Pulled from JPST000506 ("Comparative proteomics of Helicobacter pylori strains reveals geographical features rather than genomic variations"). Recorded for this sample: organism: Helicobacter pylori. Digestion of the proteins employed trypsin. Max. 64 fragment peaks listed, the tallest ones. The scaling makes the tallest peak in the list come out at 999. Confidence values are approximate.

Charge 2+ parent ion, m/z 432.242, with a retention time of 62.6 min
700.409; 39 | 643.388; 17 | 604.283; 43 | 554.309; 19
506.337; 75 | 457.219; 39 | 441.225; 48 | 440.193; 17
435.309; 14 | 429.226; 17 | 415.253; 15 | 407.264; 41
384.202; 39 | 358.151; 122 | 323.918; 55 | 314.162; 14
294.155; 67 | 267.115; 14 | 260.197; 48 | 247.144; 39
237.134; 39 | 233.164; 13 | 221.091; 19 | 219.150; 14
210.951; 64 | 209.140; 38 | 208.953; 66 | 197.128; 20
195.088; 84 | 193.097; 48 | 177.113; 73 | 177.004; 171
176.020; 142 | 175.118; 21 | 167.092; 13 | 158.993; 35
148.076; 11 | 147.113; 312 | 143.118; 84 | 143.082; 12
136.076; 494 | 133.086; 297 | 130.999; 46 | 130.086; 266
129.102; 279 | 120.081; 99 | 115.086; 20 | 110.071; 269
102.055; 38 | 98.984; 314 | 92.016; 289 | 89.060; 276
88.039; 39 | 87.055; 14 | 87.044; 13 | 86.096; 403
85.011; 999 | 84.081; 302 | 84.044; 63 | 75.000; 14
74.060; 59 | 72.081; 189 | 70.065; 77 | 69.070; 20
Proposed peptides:
  YGHVFIK, very high, 99%
Molecular formula: C43H62N10O9 | Matched intensity: 47% | Bonds covered: 6 of 6 | Protein: Elongation factor G (fusA, P56002) | Residues: 506-512 | Organism: Helicobacter pylori | Specificity: one end was not made by the enzyme | Residues whose order the peaks leave open: none
Labelled peaks:
700.409; 39 "y6" | 643.388; 17 "y5" | 604.283; 43 "b5" | 554.309; 19 "?"
506.337; 75 "y4" | 457.219; 39 "b4" | 441.225; 48 "int(GHVF)" | 440.193; 17 "?"
435.309; 14 "?" | 429.226; 17 "a4" | 415.253; 15 "?" | 407.264; 41 "y3"
384.202; 39 "int(HVF)" | 358.151; 122 "b3" | 323.918; 55 "?" | 314.162; 14 "?"
294.155; 67 "int(GHV)" | 267.115; 14 "?" | 260.197; 48 "y2" | 247.144; 39 "?"
237.134; 39 "?" | 233.164; 13 "?" | 221.091; 19 "b2" | 219.150; 14 "?"
210.951; 64 "?" | 209.140; 38 "?" | 208.953; 66 "?" | 197.128; 20 "?"
195.088; 84 "?" | 193.097; 48 "a2" | 177.113; 73 "?" | 177.004; 171 "?"
176.020; 142 "?" | 175.118; 21 "?" | 167.092; 13 "?" | 158.993; 35 "?"
148.076; 11 "?" | 147.113; 312 "y1" | 143.118; 84 "?" | 143.082; 12 "?"
136.076; 494 "Imm-Y" | 133.086; 297 "?" | 130.999; 46 "?" | 130.086; 266 "y1-NH3"
129.102; 279 "y1-H2O" | 120.081; 99 "Imm-F" | 115.086; 20 "?" | 110.071; 269 "Imm-H"
102.055; 38 "?" | 98.984; 314 "?" | 92.016; 289 "?" | 89.060; 276 "?"
88.039; 39 "?" | 87.055; 14 "?" | 87.044; 13 "?" | 86.096; 403 "Imm-L/I"
85.011; 999 "?" | 84.081; 302 "Imm-K-NH3" | 84.044; 63 "?" | 75.000; 14 "?"
74.060; 59 "?" | 72.081; 189 "Imm-V" | 70.065; 77 "?" | 69.070; 20 "?"